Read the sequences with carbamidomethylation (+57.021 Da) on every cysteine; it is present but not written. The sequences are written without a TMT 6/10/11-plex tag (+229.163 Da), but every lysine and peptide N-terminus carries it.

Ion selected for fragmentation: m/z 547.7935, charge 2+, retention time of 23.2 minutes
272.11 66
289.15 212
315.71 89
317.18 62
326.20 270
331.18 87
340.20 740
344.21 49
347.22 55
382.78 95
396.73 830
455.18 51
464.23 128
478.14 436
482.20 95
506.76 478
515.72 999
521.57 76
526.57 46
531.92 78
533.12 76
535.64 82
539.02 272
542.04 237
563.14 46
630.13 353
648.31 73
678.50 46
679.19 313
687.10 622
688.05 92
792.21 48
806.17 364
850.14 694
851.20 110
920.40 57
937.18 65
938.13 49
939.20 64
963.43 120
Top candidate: GYLGGENR
Probability correct: 90%
PTMs: only the fixed ones
Calculated monoisotopic mass: 1093.5719 Da
Error: +0.5 ppm
Matched intensity: 9%
Bonds covered: 3 of 7
Source protein: Histone-lysine N-methyltransferase SETD2 (Setd2, E9Q5F9)
Protein positions: 1661-1668
Precursor neutral mass: 1093.572 Da
Stretches of unproven order: G1-L3, G4-E6
Interpreted peaks:
- b6, 806.17
- y2, 289.15
- y5, 531.92
- b7, 920.40
- b3, 563.14

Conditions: The sample derives from Mus musculus. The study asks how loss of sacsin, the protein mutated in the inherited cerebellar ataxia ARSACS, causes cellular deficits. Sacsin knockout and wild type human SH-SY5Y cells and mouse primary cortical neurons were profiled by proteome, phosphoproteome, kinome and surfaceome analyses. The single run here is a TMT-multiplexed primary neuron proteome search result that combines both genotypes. The protease here was trypsin. How were the ions fragmented? By CID. MS2 resolution: low (0.5 m/z tolerance).